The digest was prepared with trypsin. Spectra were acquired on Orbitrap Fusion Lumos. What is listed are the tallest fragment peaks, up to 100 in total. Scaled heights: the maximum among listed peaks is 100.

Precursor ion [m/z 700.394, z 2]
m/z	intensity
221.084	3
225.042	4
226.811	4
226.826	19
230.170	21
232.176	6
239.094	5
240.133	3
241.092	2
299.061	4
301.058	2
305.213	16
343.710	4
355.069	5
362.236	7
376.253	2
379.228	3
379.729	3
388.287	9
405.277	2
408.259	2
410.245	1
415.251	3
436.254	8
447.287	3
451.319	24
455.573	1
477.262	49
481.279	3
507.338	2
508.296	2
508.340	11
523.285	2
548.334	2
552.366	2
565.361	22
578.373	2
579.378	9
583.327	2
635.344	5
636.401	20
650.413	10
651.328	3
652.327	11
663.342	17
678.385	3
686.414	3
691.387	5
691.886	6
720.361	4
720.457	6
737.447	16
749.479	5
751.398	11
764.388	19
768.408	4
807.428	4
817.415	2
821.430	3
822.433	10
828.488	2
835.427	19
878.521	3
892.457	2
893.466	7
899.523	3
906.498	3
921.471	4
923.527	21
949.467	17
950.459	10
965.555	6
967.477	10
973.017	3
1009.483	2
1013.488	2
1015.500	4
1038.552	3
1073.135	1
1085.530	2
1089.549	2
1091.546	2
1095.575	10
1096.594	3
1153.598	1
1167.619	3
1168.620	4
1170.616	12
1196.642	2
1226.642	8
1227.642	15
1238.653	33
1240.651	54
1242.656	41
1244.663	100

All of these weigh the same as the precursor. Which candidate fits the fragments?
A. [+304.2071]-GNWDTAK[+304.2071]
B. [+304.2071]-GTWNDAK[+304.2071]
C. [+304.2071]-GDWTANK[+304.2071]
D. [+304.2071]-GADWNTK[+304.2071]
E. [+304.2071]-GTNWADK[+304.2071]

C

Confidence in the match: near certain
Ion assignments: 305.21 (tag ion); 362.24 (b1); 451.32 (y1); 477.26 (b2); 548.33 (y2-NH3); 565.36 (y2); 635.34 (a3); 636.40 (y3); 663.34 (b3); 691.39 (p-H2O++); 691.89 (p-NH3++); 737.45 (y4); 764.39 (b4); 807.43 (a5); 817.42 (b5-H2O); 835.43 (b5); 906.50 (y5-NH3); 921.47 (a6); 923.53 (y5); 949.47 (b6); 1038.55 (y6)
Further peaks fit a co-eluting peptide: [+304.2071]-MSEVAAGK[+304.2071], 2+, precursor 700.91. Ions: 508.34 (y2); 523.29 (b2); 579.38 (y3); 650.41 (y4); 652.33 (b3); 749.48 (y5); 751.40 (b4); 822.43 (b5); 878.52 (y6); 893.47 (b6); 965.56 (y7)